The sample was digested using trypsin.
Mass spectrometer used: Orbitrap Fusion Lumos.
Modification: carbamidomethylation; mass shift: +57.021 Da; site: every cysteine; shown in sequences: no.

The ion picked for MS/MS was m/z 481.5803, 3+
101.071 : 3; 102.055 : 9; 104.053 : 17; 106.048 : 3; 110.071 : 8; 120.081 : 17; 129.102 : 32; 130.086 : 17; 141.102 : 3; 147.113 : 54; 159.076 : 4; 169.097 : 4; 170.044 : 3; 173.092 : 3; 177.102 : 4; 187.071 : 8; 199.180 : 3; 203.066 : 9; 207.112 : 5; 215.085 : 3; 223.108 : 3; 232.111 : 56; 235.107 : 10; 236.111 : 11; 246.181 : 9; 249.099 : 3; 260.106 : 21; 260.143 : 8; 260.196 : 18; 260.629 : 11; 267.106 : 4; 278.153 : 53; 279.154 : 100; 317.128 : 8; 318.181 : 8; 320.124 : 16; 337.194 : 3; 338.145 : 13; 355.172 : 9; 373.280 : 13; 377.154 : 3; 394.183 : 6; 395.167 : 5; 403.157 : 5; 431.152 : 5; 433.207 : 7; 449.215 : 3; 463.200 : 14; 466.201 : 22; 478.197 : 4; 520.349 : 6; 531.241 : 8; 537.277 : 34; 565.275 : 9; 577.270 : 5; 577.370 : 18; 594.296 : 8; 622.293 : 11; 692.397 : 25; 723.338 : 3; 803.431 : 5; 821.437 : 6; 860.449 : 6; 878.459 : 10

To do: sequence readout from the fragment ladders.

The precursor appears at m/z 481.5803 with charge 3+; its neutral mass is 1441.719 Da.

y ions: C-terminus first, starting mass water plus a proton (19.018):
y1 147.113: +128.095 = K
y2 260.196: +113.083 = L/I
y3 373.280: +113.084 = L/I
y4 520.349: +147.069 = F
y5 577.370: +57.021 = G
y6 692.397: +115.027 = D
y7 821.437: +129.040 = E
y8 878.459: +57.022 = G
Remainder from the last y ion to MH+: 564.27 = a gap of unknown composition

Here is the b series, read from the N-terminus and starting from a proton (1.007):
b 338.145: +337.138 = a gap of unknown composition
b 466.201: +128.056 = Q
b 565.275: +99.074 = V
b 622.293: +57.018 = G

What the steps support is [337.138 Da]QVGEDGFLLK; they leave the rest open. L stands for leucine or isoleucine, which have the same mass.

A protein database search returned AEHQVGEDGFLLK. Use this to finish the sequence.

AEH weighs 337.139, for the gap of 337.138.
Calculated mass 1441.720 Da; observed 1441.719 Da.

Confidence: very high
Fragment matches: y1 147.113, y2 260.196, y3 373.280, y4 520.349, y5 577.370, y6 692.397, y7 821.437, y8 878.459, b3 338.145, b4 466.201, b5 565.275, b6 622.293, y1-H2O 129.102, y1-NH3 130.086, y7-H2O 803.431, y8-H2O 860.449, a2 173.092, a5 537.277, a6 594.296, int(GFL) 318.181, int(DGF) 320.124, int(EHQ-H2O) 377.154, int(EHQ) 395.167, int(DGFL) 433.207, imm(Q) 101.071, imm(E) 102.055, imm(H) 110.071, imm(F) 120.081